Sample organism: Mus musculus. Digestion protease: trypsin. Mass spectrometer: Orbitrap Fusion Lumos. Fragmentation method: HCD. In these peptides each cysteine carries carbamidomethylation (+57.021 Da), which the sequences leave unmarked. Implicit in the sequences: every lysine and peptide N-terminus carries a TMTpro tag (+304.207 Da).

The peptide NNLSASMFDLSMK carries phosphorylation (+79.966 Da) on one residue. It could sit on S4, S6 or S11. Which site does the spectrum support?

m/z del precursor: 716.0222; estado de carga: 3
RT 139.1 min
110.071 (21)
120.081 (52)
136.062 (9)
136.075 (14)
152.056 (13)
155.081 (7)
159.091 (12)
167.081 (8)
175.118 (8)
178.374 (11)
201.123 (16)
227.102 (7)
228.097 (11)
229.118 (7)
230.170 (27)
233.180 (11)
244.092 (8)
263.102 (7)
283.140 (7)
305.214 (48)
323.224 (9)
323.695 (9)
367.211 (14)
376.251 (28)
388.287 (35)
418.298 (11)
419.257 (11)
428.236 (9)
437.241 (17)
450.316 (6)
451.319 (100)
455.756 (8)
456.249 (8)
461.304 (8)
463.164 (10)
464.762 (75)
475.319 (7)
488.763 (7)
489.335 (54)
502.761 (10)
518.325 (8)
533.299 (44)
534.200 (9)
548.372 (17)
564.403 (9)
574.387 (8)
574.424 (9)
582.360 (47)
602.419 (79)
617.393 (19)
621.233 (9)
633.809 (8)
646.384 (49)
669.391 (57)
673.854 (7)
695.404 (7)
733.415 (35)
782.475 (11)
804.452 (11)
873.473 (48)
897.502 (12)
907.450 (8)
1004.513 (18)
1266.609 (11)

Ion evidence (b4 at 733.415 and b5 at 804.452) fits S6, not S4. y3 at 669.391, y4 at 782.475 and y5 at 897.502 can be explained by S6 but not by S11. S6 is the modified position, so the peptide reads NNLSAS[Phospho]MFDLSMK.

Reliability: 99%
Marked peaks: 120.08: immonium F; 305.21: cleaved tag; 419.26: b1; 451.32: y1; 533.30: b2; 582.36: y2; 646.38: b3; 669.39: y3; 733.42: b4; 782.48: y4; 804.45: b5; 873.47: b6-H3PO4; 897.50: y5; 1004.51: b7-H3PO4; 1266.61: b9-H3PO4